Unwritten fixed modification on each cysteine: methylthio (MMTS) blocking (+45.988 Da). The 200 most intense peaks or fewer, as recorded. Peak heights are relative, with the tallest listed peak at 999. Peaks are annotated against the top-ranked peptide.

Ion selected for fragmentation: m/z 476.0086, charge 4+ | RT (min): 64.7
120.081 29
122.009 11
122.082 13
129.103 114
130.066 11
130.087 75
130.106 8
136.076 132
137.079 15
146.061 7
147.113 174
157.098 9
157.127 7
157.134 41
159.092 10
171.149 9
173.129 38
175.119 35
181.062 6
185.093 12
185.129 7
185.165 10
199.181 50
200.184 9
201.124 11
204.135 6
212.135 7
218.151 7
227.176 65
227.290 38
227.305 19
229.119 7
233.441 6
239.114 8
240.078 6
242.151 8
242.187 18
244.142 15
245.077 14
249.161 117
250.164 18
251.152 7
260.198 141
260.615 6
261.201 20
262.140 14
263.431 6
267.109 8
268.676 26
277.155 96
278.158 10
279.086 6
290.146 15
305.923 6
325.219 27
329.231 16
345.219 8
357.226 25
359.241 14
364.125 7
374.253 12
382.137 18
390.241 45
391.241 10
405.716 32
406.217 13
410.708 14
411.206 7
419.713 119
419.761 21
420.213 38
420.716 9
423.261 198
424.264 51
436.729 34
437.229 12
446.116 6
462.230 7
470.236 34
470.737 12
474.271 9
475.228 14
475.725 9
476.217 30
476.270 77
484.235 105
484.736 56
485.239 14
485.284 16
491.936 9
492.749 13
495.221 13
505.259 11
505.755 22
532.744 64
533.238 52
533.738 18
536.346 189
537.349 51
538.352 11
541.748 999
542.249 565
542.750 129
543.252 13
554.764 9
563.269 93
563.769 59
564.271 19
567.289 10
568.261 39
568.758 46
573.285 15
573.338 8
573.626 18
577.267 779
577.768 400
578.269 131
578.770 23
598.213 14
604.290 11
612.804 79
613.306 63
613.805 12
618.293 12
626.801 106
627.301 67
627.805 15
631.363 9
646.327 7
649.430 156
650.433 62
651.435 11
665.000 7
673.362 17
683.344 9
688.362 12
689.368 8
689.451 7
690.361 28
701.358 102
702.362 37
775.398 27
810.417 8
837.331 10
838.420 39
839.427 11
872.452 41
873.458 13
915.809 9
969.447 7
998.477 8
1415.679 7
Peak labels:
147.113,y1 +K
260.198,y2 +L
423.261,y3 +Y
212.135,y3^2
536.346,y4 +I
268.676,y4^2
649.430,y5 +L
325.219,y5^2
244.142,b2 +RS
357.226,b3 +L
485.284,b4 +Q
701.358,b6 +SE
838.420,b7 +H
419.713,b7^2
484.235,b8^2 +E
541.748,b9^2 +D
577.267,b10^2 +A
626.801,b11^2 +V
683.344,b12^2 +L
129.103,y1-H2O
130.087,y1-NH3
242.187,y2-H2O
410.708,b7-H2O^2
532.744,b9-H2O^2
533.238,b9-NH3^2
568.261,b10-H2O^2
568.758,b10-NH3^2
618.293,b11-NH3^2
329.231,a3
673.362,a6
173.129,int SL-CO
199.181,int LI-CO
201.124,int SL
227.176,int LI
239.114,int EH-CO
242.151,int LQ
245.077,int ED
249.161,int IY-CO
267.109,int EH
277.155,int IY
364.125,int HED-H2O
382.137,int HED
390.241,int LIY
136.076,Y immonium
130.106,y1-H2O+i
137.079,Y immonium+i
200.184,int LI-CO+i
250.164,int IY-CO+i
261.201,y2+i
278.158,int IY+i
391.241,int LIY+i
411.206,b7-H2O^2+i
420.213,b7^2+i
420.716,b7^2+2i
424.264,y3+i
484.736,b8^2+i
485.239,b8^2+2i
533.738,b9-NH3^2+i
537.349,y4+i
538.352,y4+2i
542.249,b9^2+i
542.750,b9^2+2i
543.252,b9^2+3i
577.768,b10^2+i
578.269,b10^2+2i
578.770,b10^2+3i
627.301,b11^2+i
627.805,b11^2+2i
650.433,y5+i
651.435,y5+2i
702.362,b6+i
839.427,b7+i
Matches:
* RSLQSEHEDAVLIYLK, 99%
Modifications: none
Monoisotopic mass: 1900.0054 Da
Backbone bonds with an ion: 13 of 15
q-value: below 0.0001
Measured neutral mass: 1900.005 Da
Order not shown by the fragments: R1-S2, S5-E6

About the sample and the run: This one is from Arabidopsis thaliana. Conditions of this sample: strain: Col-0; material: seedlings, 7-day-old; extract: streptavidin pull-down of biotinylated proteins, on-bead trypsin digest. Proteins were subjected to digestion with trypsin. Fragment spectra were generated by HCD and measured on Orbitrap Exploris 480.